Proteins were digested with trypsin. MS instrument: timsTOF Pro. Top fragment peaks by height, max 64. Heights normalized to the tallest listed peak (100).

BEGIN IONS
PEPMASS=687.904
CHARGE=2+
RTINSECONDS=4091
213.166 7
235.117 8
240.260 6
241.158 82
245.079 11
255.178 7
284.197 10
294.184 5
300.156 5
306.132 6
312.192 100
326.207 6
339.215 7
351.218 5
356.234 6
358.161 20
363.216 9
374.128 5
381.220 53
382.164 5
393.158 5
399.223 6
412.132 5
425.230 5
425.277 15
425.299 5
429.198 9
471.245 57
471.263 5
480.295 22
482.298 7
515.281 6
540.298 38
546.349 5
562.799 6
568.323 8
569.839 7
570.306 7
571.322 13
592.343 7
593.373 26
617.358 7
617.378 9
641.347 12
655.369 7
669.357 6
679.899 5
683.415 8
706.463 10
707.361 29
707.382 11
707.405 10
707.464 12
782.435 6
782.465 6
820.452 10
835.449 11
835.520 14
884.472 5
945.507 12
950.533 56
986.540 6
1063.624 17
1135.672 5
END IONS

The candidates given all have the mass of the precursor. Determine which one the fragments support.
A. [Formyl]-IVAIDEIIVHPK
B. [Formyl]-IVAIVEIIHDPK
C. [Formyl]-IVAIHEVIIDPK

A = [Formyl]-IVAIDEIIVHPK. b and y ions that find a matching peak: 14 for A, 6 for B and 6 for C.

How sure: fairly high, 90%
Interpreted peaks:
| m/z | ion |
|---|---|
| 241.158 | b2+ |
| 245.079 | int DE |
| 284.197 | a3+ |
| 294.184 | b3-H2O+ |
| 300.156 | int AID |
| 312.192 | b3+ |
| 358.161 | int IDE |
| 363.216 | y3-H2O+ |
| 381.220 | y3+ |
| 399.223 | int VAID |
| 425.277 | b4+ |
| 429.198 | int AIDE |
| 471.245 | int IDEI |
| 480.295 | y4+ |
| 540.298 | b5+ |
| 593.373 | y5+ |
| 617.358 | y11++ |
| 669.357 | b6+ |
| 706.463 | y6+ |
| 782.435 | b7+ |
| 835.520 | y7+ |
| 950.533 | y8+ |
| 1063.624 | y9+ |